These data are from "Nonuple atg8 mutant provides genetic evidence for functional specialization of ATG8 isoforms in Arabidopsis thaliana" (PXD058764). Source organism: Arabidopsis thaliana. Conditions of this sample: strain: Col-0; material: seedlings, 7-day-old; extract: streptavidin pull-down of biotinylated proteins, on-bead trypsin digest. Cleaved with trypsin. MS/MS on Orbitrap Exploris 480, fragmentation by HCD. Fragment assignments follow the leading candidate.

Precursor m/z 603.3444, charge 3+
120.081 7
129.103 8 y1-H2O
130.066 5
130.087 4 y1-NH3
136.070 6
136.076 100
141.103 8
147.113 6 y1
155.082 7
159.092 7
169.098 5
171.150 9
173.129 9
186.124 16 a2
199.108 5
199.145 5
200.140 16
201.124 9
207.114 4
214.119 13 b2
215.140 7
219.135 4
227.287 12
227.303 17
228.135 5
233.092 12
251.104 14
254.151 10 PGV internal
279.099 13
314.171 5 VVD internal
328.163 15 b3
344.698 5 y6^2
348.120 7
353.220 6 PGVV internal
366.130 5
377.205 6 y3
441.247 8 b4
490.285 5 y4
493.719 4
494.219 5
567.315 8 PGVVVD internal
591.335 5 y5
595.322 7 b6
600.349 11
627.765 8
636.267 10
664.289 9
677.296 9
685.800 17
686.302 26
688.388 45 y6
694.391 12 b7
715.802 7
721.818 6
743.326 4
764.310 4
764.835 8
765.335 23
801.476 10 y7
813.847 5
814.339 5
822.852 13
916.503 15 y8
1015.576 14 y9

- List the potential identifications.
  #1 NVNLPGVVVDLPTLTEK	very high

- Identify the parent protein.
  Probable pyruvate kinase, cytosolic isozyme (At4g26390, O65595), residues 164 to 180; it is shared, with other genes numbering 3.

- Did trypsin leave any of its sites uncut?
  Zero missed sites.

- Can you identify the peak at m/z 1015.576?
  Peak m/z 1015.576 -> y9: the last 9 residues (VDLPTLTEK), charge 1+.